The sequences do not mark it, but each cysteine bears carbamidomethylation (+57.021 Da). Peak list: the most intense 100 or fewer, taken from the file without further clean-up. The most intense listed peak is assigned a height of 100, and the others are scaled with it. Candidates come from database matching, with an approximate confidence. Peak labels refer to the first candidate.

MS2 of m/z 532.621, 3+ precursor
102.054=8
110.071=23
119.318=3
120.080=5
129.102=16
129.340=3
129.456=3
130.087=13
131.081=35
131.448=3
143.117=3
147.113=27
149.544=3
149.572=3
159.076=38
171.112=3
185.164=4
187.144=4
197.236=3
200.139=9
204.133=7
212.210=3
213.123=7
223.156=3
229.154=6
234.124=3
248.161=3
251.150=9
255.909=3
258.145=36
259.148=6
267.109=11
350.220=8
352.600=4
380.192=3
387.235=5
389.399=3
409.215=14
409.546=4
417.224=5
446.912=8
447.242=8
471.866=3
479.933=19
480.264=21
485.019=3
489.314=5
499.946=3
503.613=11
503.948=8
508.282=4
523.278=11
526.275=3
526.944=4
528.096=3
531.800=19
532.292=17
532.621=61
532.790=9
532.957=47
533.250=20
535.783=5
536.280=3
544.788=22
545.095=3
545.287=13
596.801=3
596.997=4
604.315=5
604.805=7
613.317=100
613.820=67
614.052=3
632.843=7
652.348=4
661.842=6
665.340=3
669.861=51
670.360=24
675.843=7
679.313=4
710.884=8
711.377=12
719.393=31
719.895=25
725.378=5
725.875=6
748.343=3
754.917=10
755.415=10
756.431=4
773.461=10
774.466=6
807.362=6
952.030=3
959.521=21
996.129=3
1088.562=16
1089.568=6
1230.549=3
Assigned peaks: 147.113 -> y1+ +K, 489.314 -> y4+ +RSV, 773.461 -> y7+ +GNI, 387.235 -> y7++, 959.521 -> y9+ +GE, 480.264 -> y9++, 1088.562 -> y10+ +E, 544.788 -> y10++, 613.317 -> y11++ +H, 669.861 -> y12++ +L, 446.912 -> y12+++, 719.393 -> y13++ +V, 479.933 -> y13+++, 754.917 -> y14++ +A, 503.613 -> y14+++, 159.076 -> b2+ +SA, 258.145 -> b3+ +V, 508.282 -> b5+ +LH, 675.843 -> b13++, 725.378 -> b14++ +V, 129.102 -> y1-H2O+, 130.087 -> y1-NH3+, 229.154 -> y2-NH3+, 756.431 -> y7-NH3+, 535.783 -> y10-H2O++, 604.315 -> y11-H2O++, 604.805 -> y11-NH3++, 710.884 -> y13-NH3++, 131.081 -> a2+, 526.944 -> p-NH3+++, 532.621 -> p+++, 143.117 -> int. AV-CO, 171.112 -> int. AV, 223.156 -> int. LH-CO, 251.150 -> int. LH, 267.109 -> int. HE, 350.220 -> int. VLH, 380.192 -> int. LHE, 102.054 -> immonium E, 110.071 -> immonium H, 259.148 -> b3+ 13C, 447.242 -> y12+++ 13C, 503.948 -> y14+++ 13C, 532.957 -> p+++ 13C, 536.280 -> y10-H2O++ 13C, 545.287 -> y10++ 13C, 613.820 -> y11++ 13C, 670.360 -> y12++ 13C, 719.895 -> y13++ 13C, 725.875 -> b14++ 13C, 755.415 -> y14++ 13C, 774.466 -> y7+ 13C, 1089.568 -> y10+ 13C
Leading candidate: SAVLHEGEGNIRSVK
Confidence in the match: 99%
Formula: C67H114N22O23
Calculated monoisotopic mass: 1594.8427 Da
Cleavages seen: 10 of 14
Taxon: Homo sapiens
Order taken from the database: G7-E8, G9-I11, R12-S13

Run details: Source organism: Homo sapiens. Peptides were produced with trypsin as the protease. Ion dissociation was performed by HCD.